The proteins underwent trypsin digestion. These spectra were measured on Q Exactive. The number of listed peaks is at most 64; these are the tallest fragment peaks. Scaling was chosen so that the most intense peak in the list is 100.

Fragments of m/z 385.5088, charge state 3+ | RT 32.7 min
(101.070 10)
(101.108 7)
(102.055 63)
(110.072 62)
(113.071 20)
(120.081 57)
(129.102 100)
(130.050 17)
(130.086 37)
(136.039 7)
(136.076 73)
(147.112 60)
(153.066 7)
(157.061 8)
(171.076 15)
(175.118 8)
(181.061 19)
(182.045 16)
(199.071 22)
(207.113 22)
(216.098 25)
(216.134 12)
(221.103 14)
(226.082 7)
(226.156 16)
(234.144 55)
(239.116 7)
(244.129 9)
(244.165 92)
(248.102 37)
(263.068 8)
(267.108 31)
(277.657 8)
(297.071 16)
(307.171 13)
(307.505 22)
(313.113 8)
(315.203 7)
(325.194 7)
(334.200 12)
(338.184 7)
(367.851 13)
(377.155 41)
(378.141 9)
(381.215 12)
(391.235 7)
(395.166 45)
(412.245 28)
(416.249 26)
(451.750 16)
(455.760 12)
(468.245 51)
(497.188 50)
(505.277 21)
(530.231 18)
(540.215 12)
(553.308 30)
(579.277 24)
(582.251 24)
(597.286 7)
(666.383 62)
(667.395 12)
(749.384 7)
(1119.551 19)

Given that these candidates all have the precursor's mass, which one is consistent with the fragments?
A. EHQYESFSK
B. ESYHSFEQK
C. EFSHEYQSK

EHQYESFSK, option A. b and y ion matches: 7 for A, 1 for B and 2 for C.

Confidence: 99%
Annotation: 129.102: y1-H2O+ | 136.076: Imm-Y | 102.055: a1+ | 110.072: Imm-H | 147.112: y1+ | 120.081: Imm-F | 234.144: y2+ | 468.245: y4+ | 395.166: b3+ | 377.155: b3-H2O+ | 130.086: y1-NH3+ | 267.108: b2+ | 579.277: y5-H2O+ | 216.134: y2-H2O+ | 381.215: y3+ | 540.215: b4-H2O+ | 101.070: Imm-Q | 378.141: b3-NH3+ | 597.286: y5+ | 101.108: Imm-K | 239.116: a2+